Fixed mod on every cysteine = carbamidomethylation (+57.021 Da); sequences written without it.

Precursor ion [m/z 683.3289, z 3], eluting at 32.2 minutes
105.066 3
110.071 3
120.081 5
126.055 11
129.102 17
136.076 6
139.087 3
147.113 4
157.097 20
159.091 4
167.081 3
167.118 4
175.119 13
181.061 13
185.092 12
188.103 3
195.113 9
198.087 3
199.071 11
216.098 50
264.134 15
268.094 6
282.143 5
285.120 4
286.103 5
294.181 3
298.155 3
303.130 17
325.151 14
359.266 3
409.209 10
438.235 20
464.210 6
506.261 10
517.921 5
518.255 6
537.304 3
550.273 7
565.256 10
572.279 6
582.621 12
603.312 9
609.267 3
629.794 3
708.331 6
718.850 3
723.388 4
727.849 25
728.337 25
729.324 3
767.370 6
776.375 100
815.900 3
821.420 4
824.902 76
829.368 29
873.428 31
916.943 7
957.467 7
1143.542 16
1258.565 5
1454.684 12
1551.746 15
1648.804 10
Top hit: SQSPPPPVDWKTYTSSDR
Match confidence: 0.99
Other contenders: none in contention
Modifications: none; Theoretical neutral mass: 2046.9647 Da; Precursor error: +0.1 ppm; Bonds covered: 12 of 17
Assignments:
776.375,y13²⁺
824.902,y14²⁺
216.098,b2
873.428,y15²⁺
829.368,y7
727.849,y12²⁺
157.097,int SP-CO
303.130,b3
1143.542,y9
1551.746,y13
264.134,int SPP-H2O
175.119,y1
1454.684,y12
582.621,y15³⁺
185.092,int SP
199.071,b2-NH3
565.256,y5
409.209,int PPVD
506.261,int PPPVD
1648.804,y14
195.113,int PP
603.312,int PPPPVD
957.467,y8
916.943,y16²⁺
572.279,y9²⁺
767.370,y13-H2O²⁺
136.076,imm(Y)
464.210,y4
1258.565,y10
282.143,int SPP
286.103,b3-NH3
167.118,int PP-CO
159.091,imm(W)
285.120,b3-H2O
167.081,int SP-H2O
188.103,a2
815.900,y14-H2O²⁺
198.087,b2-H2O
294.181,int PPV
629.794,y10²⁺
718.850,y12-H2O²⁺

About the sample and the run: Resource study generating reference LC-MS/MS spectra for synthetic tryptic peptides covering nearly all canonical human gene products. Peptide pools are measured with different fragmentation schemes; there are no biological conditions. Experimental condition: run type: standard. Dissociation method: HCD. These are synthetic peptides, not a digest.